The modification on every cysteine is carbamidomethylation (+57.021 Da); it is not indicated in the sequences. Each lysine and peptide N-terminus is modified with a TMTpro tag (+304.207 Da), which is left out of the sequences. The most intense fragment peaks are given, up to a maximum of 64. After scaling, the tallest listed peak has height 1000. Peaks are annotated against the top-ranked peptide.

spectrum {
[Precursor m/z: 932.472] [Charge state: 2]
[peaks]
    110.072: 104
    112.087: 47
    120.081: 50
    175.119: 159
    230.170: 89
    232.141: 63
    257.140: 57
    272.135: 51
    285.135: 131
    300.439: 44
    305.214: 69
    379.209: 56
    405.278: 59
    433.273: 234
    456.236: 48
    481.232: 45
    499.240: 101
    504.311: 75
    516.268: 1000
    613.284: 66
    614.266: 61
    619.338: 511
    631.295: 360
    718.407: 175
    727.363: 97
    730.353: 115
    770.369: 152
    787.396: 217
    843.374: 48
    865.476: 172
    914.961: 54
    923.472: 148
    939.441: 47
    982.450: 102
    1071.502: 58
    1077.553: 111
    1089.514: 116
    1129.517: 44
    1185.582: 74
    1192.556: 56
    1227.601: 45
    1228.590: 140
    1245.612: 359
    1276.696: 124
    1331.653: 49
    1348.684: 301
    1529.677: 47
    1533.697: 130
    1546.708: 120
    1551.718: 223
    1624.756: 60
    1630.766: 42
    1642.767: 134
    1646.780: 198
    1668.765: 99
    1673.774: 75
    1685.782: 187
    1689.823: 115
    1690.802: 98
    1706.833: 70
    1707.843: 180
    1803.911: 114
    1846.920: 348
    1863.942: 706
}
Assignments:
* 110.07 = Imm-H
* 112.09 = Imm-R-NH3
* 120.08 = Imm-F
* 175.12 = y1
* 232.14 = y2
* 257.14 = HF-CO internal
* 272.14 = DR internal
* 285.14 = HF internal
* 305.21 = whole tag
* 379.21 = y3
* 405.28 = a1
* 433.27 = b1
* 499.24 = y4-NH3
* 504.31 = b2
* 516.27 = y4
* 613.28 = y5-H2O
* 614.27 = y5-NH3
* 619.34 = b3
* 631.30 = y5
* 718.41 = b4
* 770.37 = y6-NH3
* 787.40 = y6
* 865.48 = b5
* 923.47 = precursor-H2O 2+
* 982.45 = y8-NH3
* 1077.55 = b7
* 1129.52 = y9-NH3
* 1227.60 = y10-H2O
* 1228.59 = y10-NH3
* 1245.61 = y10
* 1331.65 = b9-NH3
* 1348.68 = b9
* 1689.82 = b12
* 1863.94 = precursor
Peptide call: QADVFPDRDHFGR (99%)
Modifications: only the fixed ones
Elemental formula: C76[13C]7H123N23[15N]2O24
Calculated monoisotopic mass: 1862.9348 Da
Matched intensity: 66%
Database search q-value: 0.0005
Species: Homo sapiens
Precursor neutral mass: 1862.929 Da

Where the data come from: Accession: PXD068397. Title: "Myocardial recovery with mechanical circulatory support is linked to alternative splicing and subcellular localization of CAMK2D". Source organism: Homo sapiens. Enzyme used for proteolysis: trypsin. Measurements were performed with Q Exactive HF-X as the instrument. Peaks come from MaxQuant's processed lists, in which most multiply charged fragments are given as 1+.